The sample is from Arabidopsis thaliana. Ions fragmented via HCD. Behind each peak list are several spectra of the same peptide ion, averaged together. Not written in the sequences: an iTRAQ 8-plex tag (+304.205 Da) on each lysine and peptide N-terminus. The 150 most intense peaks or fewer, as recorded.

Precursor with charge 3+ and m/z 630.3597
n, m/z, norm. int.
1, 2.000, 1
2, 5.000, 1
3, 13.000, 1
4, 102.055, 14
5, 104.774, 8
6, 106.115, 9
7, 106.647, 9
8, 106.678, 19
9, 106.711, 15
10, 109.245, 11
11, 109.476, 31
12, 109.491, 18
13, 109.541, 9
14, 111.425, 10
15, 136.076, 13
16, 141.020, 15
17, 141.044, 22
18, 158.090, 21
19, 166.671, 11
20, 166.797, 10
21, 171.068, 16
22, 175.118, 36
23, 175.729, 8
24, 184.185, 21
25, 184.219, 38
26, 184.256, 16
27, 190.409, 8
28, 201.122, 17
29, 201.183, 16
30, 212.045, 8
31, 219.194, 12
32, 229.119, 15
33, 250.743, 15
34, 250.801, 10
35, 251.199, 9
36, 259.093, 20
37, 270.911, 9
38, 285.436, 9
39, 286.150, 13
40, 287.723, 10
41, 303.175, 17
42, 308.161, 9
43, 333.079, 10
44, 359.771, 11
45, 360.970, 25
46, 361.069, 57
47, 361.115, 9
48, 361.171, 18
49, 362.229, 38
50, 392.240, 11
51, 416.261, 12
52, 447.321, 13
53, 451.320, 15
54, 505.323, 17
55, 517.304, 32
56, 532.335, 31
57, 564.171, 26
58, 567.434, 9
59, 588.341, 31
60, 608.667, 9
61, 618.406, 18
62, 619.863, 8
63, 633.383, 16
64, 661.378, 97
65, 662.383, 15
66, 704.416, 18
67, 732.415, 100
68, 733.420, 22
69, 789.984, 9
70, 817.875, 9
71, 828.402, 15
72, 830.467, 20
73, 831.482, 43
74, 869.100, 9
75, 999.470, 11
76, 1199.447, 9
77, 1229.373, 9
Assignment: GIGEAVVEELATLGAR
Conf.: confident, 99%
Next best: none in contention
Elemental formula: C75[13C]7H141N22[15N]O27
Theoretical neutral mass: 1888.0572 Da
Taxon: Arabidopsis thaliana
Assignments: 102.055 -> Imm-E, 158.090 -> y1-NH3, 175.118 -> y1, 286.150 -> y3-NH3, 303.175 -> y3, 362.229 -> b1, 416.261 -> y4, 447.321 -> a2, 517.304 -> y5, 532.335 -> b3, 588.341 -> y6, 633.383 -> a4, 661.378 -> b4, 662.383 -> b4 isotope, 704.416 -> a5, 732.415 -> b5, 733.420 -> b5 isotope, 830.467 -> y8, 831.482 -> b6